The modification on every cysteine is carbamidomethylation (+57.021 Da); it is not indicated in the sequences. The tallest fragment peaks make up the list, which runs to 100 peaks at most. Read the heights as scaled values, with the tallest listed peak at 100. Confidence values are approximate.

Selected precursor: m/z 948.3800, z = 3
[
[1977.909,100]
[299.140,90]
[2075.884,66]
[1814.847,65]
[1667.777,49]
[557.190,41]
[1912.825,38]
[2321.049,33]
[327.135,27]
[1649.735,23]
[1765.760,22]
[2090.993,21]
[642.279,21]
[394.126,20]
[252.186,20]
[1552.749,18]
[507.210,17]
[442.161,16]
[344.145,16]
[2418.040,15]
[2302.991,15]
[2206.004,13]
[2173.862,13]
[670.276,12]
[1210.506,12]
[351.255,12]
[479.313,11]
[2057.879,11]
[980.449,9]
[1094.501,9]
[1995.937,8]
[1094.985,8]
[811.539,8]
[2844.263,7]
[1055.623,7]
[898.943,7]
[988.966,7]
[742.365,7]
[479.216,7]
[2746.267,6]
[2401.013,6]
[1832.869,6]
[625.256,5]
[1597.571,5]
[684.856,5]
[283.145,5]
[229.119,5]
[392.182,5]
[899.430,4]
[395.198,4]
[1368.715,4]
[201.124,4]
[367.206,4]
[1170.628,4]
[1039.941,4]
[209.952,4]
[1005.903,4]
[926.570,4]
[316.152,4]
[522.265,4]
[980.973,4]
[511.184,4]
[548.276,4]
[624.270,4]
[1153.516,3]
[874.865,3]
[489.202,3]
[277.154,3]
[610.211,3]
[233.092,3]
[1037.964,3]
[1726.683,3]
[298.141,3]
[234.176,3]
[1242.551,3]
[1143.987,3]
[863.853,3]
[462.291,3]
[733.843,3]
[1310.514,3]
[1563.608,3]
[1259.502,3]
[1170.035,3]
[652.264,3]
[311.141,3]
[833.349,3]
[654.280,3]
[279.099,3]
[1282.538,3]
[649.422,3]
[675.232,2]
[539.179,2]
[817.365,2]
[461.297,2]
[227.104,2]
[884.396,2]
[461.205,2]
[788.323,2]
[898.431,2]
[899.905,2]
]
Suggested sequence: YYDDIYFDS[+79.9663]DS[+79.9663]EDEDR[+6.0201]AVQVTK[+4.0251]
Posterior probability: 0.99
Modified residues: phosphorylation on S9, phosphorylation on S11, a heavy SILAC label on R16 and a SILAC label on K22 | Mass error: +0.0 ppm | Explained intensity: 49% | Bonds covered: 15 of 21 | Neutral mass: 2842.118 Da | Order taken from the database: F7-D8, S9-D10, S11-E12, A17-V18, T21-K22
Peak annotations:
* 299.140 = a2
* 2075.884 = y17-H3PO4
* 557.190 = b4
* 1912.825 = y16-H3PO4
* 327.135 = b2
* 1765.760 = y15-H3PO4
* 642.279 = a5
* 394.126 = int(YDD)
* 252.186 = y2
* 507.210 = int(YDDI)
* 442.161 = b3
* 344.145 = int(DDI)
* 2173.862 = y17
* 670.276 = b5
* 351.255 = y3
* 479.313 = y4
* 1094.985 = y18-H3PO4^2
* 811.539 = y7
* 1055.623 = y9
* 742.365 = y13-H3PO4^2
* 684.856 = y12-H3PO4^2
* 283.145 = int(YF-CO)
* 229.119 = int(DI)
* 392.182 = int(DIY)
* 1368.715 = y12-H3PO4
* 201.124 = int(VT)
* 1170.628 = y10
* 1005.903 = y16^2
* 926.570 = y8
* 874.865 = y14^2
* 277.154 = int(IY)
* 234.176 = y2-H2O
* 1143.987 = y18^2
* 462.291 = y4-NH3
* 733.843 = y12^2
* 652.264 = b5-H2O
* 311.141 = int(YF)
* 833.349 = b6
* 279.099 = int(YD)
* 649.422 = y6
* 539.179 = b4-H2O
* 461.297 = y4-H2O

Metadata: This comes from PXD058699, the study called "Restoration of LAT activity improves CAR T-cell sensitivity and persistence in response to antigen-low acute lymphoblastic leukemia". The biological source of the sample is Homo sapiens. Protein cleavage by trypsin. Note that the instrument was Q Exactive HF-X. Processing: isotope clusters collapsed and converted to charge 1; other peaks left as measured.